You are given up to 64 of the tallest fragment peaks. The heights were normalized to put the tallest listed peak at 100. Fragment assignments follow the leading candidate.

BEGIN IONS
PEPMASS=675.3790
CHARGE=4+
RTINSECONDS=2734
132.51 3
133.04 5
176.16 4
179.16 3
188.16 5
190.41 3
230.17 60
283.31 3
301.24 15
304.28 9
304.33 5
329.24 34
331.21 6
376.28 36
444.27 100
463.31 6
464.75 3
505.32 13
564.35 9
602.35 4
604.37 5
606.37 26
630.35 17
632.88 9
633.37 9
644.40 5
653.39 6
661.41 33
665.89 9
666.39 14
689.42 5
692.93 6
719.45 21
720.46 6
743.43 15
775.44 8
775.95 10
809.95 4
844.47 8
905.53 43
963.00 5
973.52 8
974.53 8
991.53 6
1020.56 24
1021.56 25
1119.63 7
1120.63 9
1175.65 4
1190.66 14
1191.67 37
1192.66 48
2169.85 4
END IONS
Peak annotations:
376.28,y1
463.31,y2
564.35,y3
661.41,y4
331.21,y4++
604.37,b6++
632.88,b7++
689.42,b8++
775.44,b10++
963.00,b13++
133.04,C(cam) immonium
230.17,tag ion
633.37,b7++ isotope
775.95,b10++ isotope
Possible peptides:
  [+229.1629]-K[+229.1629]YPNVFGIGDC[+57.0215]TNLPTSK[+229.1629] [99%]
Modifications: a TMT 6/10/11-plex tag on the N-terminus, a TMT 6/10/11-plex tag on K1, carbamidomethylation on C11 and a TMT 6/10/11-plex tag on K18
Chemical formula: C113[13C]12H199N26[15N]3O34S
Monoisotopic mass: 2697.4769 Da
Matched intensity: 26%
Backbone bonds with an ion: 9 of 17
Organism: Rattus norvegicus
Residues whose order the peaks leave open: K1-F6, G9-D10, C11-N13
Likely interfering peptide: [+229.1629]-VDWLTEK[+229.1629] [z=2] - b2 444.27, y2 505.32, y3 606.37, y4 719.45, b4 743.43, b5 844.47, y5 905.53, b6 973.52, y6 1020.56

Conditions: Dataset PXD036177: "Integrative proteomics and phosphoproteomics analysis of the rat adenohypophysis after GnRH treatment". Source organism: Rattus norvegicus. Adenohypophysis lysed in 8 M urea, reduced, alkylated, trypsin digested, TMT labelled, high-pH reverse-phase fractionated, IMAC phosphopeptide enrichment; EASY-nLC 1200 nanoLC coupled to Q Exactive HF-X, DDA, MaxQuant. Cleaved with trypsin. Frag. method: HCD.